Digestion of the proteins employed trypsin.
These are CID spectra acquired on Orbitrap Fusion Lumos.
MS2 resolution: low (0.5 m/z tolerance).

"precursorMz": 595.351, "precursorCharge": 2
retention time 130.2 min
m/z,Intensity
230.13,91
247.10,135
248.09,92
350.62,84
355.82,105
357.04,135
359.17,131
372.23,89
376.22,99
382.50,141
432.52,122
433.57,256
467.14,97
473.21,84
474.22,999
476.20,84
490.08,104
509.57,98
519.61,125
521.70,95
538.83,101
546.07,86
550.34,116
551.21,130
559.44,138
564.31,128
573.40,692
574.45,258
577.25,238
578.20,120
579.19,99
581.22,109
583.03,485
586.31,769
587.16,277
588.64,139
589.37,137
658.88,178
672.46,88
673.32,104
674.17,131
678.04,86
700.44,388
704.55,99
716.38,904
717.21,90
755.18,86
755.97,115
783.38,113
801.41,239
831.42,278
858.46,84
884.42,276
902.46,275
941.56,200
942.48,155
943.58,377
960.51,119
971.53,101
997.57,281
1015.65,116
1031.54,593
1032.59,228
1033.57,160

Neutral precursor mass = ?
Taking the proton mass 1.00728 off the m/z and then multiplying by 2 gives 1188.687 Da.

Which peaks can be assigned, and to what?
716.38 (y6), 831.42 (y7 +D), 359.17 (b1 +[+229.1629]-E), 474.22 (b2 +D), 700.44 (b4 +II), 801.41 (b5 +T), 902.46 (b6 +T), 1015.65 (b7 +I), 372.23 (y3-NH3), 473.21 (y4-NH3), 783.38 (b5-H2O), 884.42 (b6-H2O), 997.57 (b7-H2O), 586.31 (precursor-H2O++), 717.21 (y6 13C)

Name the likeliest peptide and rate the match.
[+229.1629]-EDIITTIR
Reliability: 99%

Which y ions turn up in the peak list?
y6 and y7.

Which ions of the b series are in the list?
b1, b2, b4, b5, b6 and b7.

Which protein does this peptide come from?
4-hydroxyphenylpyruvate dioxygenase (Hpd, P32755), residues 272 to 279.

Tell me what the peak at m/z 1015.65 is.
The signal at m/z 1015.65 corresponds to b7, namely the first 7 residues (EDIITTI), charge 1+.